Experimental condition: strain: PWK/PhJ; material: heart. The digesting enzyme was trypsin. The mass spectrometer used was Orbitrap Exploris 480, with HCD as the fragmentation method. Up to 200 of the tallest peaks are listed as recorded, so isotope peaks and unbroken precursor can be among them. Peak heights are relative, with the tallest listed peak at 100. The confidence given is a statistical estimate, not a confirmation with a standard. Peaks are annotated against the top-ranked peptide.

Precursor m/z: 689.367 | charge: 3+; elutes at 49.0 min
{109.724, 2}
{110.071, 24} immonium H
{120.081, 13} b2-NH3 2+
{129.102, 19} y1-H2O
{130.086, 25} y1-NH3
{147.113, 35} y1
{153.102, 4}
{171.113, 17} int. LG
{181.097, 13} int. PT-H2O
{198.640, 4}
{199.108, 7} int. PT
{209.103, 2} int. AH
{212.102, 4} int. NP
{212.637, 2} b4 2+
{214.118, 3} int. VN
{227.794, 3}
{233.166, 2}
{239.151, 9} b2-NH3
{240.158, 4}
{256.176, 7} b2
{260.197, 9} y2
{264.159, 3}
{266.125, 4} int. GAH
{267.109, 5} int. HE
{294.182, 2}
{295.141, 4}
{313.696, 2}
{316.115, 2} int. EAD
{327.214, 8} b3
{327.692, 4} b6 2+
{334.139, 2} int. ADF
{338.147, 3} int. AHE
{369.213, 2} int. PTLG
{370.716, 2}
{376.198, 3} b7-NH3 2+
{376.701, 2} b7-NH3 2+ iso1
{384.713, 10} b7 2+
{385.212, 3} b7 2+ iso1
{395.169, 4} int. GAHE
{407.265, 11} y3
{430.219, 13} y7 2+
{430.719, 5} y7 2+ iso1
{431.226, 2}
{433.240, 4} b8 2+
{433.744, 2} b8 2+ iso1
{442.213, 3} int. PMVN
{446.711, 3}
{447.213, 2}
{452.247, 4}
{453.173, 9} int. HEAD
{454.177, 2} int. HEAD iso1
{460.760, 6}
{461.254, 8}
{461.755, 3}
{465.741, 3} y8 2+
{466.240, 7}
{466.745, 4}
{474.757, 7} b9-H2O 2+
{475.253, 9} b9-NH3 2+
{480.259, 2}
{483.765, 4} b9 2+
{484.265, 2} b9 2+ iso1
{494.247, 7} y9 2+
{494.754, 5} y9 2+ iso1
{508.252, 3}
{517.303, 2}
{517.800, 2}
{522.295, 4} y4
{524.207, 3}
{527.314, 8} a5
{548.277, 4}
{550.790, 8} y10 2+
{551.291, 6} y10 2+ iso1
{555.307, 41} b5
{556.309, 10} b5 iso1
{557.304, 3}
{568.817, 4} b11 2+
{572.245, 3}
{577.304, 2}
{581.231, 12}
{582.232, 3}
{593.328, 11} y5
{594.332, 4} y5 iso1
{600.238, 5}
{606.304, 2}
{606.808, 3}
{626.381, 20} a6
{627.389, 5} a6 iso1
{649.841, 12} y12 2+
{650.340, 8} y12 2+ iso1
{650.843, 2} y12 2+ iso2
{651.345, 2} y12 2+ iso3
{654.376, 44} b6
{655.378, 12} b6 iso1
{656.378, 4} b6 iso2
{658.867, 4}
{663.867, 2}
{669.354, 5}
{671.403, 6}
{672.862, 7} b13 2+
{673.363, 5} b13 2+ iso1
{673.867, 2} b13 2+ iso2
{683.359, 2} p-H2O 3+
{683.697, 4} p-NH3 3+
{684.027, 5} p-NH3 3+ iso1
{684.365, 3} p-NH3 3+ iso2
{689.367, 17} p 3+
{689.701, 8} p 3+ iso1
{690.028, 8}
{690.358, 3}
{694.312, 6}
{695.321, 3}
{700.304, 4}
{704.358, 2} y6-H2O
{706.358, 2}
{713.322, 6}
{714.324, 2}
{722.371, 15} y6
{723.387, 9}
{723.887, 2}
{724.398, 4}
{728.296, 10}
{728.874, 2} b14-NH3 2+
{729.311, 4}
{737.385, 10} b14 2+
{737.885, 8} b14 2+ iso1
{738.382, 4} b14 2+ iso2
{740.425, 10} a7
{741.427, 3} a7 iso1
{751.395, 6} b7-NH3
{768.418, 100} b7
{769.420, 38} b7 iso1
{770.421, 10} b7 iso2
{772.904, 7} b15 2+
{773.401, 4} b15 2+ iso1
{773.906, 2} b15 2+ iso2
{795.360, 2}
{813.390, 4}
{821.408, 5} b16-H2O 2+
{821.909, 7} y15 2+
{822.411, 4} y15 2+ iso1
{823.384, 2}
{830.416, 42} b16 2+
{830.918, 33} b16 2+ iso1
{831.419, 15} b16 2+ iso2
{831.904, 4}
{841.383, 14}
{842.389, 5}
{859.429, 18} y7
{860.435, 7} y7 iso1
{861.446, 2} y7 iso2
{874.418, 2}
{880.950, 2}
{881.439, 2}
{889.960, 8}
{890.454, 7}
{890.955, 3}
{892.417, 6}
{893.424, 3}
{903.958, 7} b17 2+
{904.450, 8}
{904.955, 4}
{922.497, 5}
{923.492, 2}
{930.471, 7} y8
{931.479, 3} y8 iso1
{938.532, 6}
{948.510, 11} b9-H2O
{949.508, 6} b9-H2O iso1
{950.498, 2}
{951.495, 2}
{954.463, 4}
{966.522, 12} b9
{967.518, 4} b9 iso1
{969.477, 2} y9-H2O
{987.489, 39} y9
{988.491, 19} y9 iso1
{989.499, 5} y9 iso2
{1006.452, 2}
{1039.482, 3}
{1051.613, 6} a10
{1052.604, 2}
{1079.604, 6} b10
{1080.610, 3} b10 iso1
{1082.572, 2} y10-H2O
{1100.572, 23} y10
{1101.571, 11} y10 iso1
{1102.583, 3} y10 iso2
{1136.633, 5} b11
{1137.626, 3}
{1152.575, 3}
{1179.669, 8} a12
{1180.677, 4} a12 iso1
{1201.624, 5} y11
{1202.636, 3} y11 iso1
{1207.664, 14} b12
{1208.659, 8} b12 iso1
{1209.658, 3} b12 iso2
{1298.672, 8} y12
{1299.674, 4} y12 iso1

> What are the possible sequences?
{"VRAPMVNPTLGAHEADFLK": "near certain, 99%"}

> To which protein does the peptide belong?
NAD(P) transhydrogenase, mitochondrial (Nnt, Q61941), residues 128 to 146 (shared; other genes: 1).

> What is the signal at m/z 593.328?
The identity of the m/z 593.328 peak is y5: the last 5 residues (ADFLK), charge 1+.

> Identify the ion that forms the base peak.
Ion b7 is the peak at m/z 768.418: the first 7 residues (VRAPMVN), charge 1+.

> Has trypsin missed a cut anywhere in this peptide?
1, namely after R2.